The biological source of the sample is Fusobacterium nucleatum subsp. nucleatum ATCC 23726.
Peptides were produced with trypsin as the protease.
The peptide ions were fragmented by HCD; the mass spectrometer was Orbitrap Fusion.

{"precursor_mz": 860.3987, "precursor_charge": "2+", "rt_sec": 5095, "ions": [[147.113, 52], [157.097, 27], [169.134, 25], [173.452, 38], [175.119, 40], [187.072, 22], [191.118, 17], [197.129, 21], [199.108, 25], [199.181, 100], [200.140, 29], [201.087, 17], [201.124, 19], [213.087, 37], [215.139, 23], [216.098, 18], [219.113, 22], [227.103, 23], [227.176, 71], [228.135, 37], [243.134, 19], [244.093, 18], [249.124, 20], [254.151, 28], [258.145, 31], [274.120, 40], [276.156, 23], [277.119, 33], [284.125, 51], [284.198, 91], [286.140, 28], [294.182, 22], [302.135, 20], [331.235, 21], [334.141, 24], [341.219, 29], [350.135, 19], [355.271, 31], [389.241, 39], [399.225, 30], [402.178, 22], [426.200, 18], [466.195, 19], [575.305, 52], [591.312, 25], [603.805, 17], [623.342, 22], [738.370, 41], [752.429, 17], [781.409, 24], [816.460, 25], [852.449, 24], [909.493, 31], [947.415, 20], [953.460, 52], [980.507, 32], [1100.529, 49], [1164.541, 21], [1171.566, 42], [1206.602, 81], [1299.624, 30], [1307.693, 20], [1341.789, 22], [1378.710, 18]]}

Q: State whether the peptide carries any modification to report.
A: No, none.

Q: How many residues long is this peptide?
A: Length: 16 residues.

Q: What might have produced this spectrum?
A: GSFEGAAFSQYGELEK
Est. probability: 99%

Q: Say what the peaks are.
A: 147.11 y1, 258.15 y2-H2O, 274.12 b3-H2O, 276.16 y2, 334.14 int. FEG, 350.14 int. YGE, 389.24 y3, 575.31 y5, 738.37 y6, 953.46 y8, 1100.53 y9, 1171.57 y10, 1299.62 y12

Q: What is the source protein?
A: DNA-binding transcriptional regulator NtrC (HMPREF0397_1031, D5RCU6), residues 209 to 224.

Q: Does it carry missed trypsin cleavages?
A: The peptide contains none.

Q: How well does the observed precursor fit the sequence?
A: The error is +2.4 ppm, given a calculated m/z of 860.3967.